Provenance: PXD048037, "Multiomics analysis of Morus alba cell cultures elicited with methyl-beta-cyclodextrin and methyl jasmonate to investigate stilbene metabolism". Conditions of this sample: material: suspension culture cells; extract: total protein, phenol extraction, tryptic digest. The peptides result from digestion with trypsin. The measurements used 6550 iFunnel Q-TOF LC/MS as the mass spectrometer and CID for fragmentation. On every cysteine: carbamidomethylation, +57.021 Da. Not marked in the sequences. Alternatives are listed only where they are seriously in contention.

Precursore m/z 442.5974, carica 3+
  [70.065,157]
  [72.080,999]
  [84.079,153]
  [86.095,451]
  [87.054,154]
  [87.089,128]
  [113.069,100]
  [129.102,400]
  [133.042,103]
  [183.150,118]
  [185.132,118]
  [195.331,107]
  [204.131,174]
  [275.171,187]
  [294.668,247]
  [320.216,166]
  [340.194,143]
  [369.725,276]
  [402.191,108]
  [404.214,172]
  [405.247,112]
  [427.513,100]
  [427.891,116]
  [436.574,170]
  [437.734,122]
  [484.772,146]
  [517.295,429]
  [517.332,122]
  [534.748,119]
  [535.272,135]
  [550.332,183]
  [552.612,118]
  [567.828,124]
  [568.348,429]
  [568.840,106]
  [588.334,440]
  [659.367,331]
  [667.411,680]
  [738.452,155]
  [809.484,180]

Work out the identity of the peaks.
70.065 [immonium P], 72.080 [immonium V], 86.095 [immonium L/I], 129.102 [y1-H2O], 204.131 [y2], 275.171 [y3], 294.668 [y6++], 369.725 [b8++], 404.214 [y4], 405.247 [b9++], 517.295 [y5], 550.332 [b6-H2O], 568.348 [b6], 588.334 [y6], 659.367 [y7], 667.411 [b7], 738.452 [b8], 809.484 [b9]

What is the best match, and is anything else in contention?
AGLKPTVAAIEAGK (prob. 0.99)

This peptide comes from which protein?
1-deoxy-D-xylulose-5-phosphate reductoisomerase (DXR, A0A1D8KVV4), residues 178 to 191 (other genes whose proteins hold it: 2).

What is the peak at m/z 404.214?
What appears at m/z 404.214 is y4, namely the last 4 residues (EAGK), charge 1+.

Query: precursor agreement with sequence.
The calculated m/z equals 442.5978; accordingly, the error equals -0.8 ppm.

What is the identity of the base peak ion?
m/z 72.080 = immonium V; the immonium ion of valine.